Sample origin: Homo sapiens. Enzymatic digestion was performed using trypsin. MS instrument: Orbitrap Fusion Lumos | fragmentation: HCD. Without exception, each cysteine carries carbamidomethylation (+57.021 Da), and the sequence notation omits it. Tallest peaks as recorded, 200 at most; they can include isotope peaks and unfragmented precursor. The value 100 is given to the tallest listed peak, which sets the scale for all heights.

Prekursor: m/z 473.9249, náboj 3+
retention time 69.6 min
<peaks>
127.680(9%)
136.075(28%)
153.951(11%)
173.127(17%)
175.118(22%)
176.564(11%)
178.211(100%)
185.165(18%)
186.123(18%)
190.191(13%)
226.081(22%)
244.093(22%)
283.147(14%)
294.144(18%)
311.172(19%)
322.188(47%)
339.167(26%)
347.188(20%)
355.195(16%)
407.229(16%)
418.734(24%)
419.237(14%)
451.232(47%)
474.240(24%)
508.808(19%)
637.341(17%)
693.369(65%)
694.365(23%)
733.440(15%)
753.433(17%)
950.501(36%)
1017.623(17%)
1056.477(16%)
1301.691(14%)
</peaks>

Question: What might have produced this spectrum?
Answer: ENLLGSIK(+114.04)EFR (confidence 0.99)

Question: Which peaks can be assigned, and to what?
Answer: 175.12 -> y1 +R; 322.19 -> y2 +F; 451.23 -> y3 +E; 693.37 -> y4 +K(+114.04); 347.19 -> y4++; 950.50 -> y7 +GSI; 244.09 -> b2 +EN; 226.08 -> b2-H2O; 339.17 -> b3-H2O

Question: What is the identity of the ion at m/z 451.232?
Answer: Ion y3 is the peak at m/z 451.232: the last 3 residues (EFR), charge 1+.

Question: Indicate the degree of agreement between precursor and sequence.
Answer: Against the calculated m/z of 473.9245, the error is +0.8 ppm.

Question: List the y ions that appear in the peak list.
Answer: y1, y2, y3, y4 and y7.